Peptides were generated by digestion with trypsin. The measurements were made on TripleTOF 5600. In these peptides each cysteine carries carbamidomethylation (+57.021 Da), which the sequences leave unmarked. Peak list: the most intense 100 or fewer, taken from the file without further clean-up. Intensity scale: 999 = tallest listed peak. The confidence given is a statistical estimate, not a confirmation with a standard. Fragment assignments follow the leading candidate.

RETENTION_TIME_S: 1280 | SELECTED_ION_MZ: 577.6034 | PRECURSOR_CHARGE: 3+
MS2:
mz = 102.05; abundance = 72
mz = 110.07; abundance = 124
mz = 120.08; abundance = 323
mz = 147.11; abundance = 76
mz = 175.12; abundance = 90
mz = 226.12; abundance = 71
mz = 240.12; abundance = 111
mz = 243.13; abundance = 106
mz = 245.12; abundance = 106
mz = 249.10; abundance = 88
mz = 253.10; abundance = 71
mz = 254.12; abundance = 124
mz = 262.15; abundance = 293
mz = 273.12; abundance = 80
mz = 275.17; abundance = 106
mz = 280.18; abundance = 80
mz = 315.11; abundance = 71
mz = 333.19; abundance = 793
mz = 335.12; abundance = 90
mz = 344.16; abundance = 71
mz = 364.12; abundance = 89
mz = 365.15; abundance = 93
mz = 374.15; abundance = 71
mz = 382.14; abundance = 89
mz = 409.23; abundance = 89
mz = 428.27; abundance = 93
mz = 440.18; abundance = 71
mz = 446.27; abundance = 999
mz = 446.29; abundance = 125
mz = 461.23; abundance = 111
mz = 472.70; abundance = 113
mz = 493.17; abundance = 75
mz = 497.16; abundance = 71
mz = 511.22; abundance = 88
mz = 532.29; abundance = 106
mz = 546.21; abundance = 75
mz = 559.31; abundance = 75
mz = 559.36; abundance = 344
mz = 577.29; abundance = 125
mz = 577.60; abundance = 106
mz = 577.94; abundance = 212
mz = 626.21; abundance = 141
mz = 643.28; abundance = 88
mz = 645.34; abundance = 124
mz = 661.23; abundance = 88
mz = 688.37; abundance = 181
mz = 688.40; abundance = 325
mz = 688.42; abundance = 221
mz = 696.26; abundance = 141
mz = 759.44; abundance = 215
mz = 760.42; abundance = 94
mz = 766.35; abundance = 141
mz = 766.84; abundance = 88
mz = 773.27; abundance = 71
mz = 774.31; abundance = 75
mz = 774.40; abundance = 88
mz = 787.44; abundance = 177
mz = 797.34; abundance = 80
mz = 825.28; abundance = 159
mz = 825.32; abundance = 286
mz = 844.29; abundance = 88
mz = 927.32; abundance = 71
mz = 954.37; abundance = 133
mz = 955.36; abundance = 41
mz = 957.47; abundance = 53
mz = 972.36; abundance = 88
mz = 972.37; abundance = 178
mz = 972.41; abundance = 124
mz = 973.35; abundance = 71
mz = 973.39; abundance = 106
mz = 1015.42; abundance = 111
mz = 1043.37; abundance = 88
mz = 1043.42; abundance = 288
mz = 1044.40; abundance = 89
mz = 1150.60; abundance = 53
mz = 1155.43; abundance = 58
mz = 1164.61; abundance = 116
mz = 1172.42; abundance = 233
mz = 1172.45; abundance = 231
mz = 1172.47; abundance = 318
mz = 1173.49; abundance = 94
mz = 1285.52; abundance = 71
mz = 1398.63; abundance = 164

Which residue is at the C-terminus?
Arginine, i.e. R.

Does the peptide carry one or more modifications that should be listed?
No modification to report.

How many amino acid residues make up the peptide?
Residues: 15.

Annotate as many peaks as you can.
y(1) +R 175.12 | y(2) +S 262.15 | y(3) +A 333.19 | y(4) +L 446.27 | y(5) +L 559.36 | y(5)^2 280.18 | y(6) +E 688.40 | y(7) +A 759.44 | y(10) +DEF 1150.60 | y(13)^2 +DEH 766.35 | b(6) 696.26 | b(7) +E 825.32 | b(8) +F 972.37 | b(9) +A 1043.42 | b(10) +E 1172.45 | b(11) +L 1285.52 | b(11)^2 643.28 | b(12) +L 1398.63 | y(2)-NH3 245.12 | b(8)-H2O 954.37 | b(10)-NH3 1155.43 | a(9) 1015.42 | internal HD 253.10 | internal DEH 382.14 | internal DEHD 497.16 | imm. E 102.05 | imm. H 110.07 | imm. F 120.08

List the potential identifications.
AQDEHDEFAELLASR, 0.99

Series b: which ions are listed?
b6, b7, b8, b9, b10, b11 and b12.